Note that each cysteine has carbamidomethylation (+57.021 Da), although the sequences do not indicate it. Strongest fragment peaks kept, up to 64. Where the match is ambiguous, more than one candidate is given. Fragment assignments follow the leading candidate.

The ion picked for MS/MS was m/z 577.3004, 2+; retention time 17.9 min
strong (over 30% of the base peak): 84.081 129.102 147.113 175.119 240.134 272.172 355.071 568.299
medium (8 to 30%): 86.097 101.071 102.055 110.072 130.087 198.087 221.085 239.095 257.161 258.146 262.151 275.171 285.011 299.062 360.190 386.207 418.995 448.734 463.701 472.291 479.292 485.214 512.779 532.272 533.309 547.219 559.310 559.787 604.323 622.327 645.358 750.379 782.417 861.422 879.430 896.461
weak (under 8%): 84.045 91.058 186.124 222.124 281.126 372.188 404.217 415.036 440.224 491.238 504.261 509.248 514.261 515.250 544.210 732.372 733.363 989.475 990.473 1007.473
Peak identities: y(1)-H2O (129.102), parent-H2O++ (568.299), immonium K-NH3 (84.081), y(1) (147.113), b(2)-H2O (240.134), b(2) (258.146), y(7) (896.461), y(6) (782.417), y(5) (645.358), b(7) (879.430), y(2) (275.171), y(1)-NH3 (130.087), y(7)++ (448.734), y(2)-H2O (257.161), b(7)-H2O (861.422), y(4) (532.272), y(8)++ (512.779), immonium H (110.072), immonium L/I (86.097), b(5)-H2O (604.323), b(5) (622.327), y(3)-H2O (386.207), immonium Q (101.071), a(1) (102.055), y(4)-NH3 (515.250), y(3) (404.217), b(8)-NH3 (990.473), immonium E-H2O (84.045), y(8)-NH3++ (504.261), b(4) (509.248), b(6)-H2O (732.372), b(4)-H2O (491.238), b(8)-H2O (989.475), b(7)++ (440.224), b(3) (372.188), y(4)-H2O (514.261), b(6)-NH3 (733.363)
Possible peptides:
  EKNHLQEQK | 0.99
PTMs: none
Elemental formula: C48H80N16O17
Precursor mass error: -2.2 ppm
Bond coverage: 8 of 8
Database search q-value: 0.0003
Measured neutral mass: 1152.586 Da

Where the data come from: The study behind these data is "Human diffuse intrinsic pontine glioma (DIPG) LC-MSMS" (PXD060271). Species sampled: Homo sapiens. Cleaved with trypsin. For these measurements the instrument was Q Exactive HF and fragmentation was done by HCD.